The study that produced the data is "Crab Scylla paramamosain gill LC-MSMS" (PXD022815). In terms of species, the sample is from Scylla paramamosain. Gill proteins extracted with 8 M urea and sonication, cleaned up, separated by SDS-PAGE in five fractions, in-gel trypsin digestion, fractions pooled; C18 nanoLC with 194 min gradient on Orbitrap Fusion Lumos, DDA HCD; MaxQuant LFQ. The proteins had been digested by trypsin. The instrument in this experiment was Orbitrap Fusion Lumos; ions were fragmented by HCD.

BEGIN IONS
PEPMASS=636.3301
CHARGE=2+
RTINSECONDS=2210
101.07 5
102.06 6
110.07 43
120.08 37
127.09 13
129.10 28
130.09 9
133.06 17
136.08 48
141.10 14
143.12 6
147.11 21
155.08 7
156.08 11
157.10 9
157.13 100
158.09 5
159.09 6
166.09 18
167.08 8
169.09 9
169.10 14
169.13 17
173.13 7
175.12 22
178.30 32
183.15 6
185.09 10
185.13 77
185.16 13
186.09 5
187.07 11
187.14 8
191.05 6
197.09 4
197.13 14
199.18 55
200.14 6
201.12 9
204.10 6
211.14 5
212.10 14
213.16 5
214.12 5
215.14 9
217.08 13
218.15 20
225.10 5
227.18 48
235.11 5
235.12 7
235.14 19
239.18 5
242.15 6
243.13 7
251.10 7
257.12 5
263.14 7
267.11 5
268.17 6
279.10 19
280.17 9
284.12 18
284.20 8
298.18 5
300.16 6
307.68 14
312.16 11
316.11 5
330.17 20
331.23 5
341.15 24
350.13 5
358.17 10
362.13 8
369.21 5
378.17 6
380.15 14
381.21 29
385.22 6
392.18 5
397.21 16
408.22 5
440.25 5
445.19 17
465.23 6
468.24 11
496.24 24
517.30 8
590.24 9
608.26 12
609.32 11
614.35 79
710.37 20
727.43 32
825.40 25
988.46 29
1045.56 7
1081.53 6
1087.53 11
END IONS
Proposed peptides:
  ALVYDTLDYAK [secure, 99%]
PTMs: none | Calculated monoisotopic mass: 1270.6445 Da | Precursor mass error: +0.9 ppm | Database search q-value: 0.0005 | Protein match: 40S ribosomal protein S24 (O3P69_011392, A0AAW0T5H8) | Taxon: Scylla paramamosain | Neutral mass: 1270.646 Da | Specificity: one end was not made by the enzyme | Order taken from the database: A1-L2
Fragment assignments:
y(1) +K 147.11
y(2) +A 218.15
y(3) +Y 381.21
y(4) +D 496.24
y(5) +L 609.32
y(6) +T 710.37
y(7) +D 825.40
y(8) +Y 988.46
y(9) +V 1087.53
b(2) +AL 185.13
b(3) +V 284.20
y(1)-H2O 129.10
y(1)-NH3 130.09
y(2)-H2O 200.14
y(2)-NH3 201.12
a(2) 157.13
internal DTL-H2O 312.16
internal DTL 330.17
internal DYA 350.13
internal YDT-H2O 362.13
internal VYD 378.17
internal YDT 380.15
internal LDY 392.18
internal DTLD 445.19
Imm-Y 136.08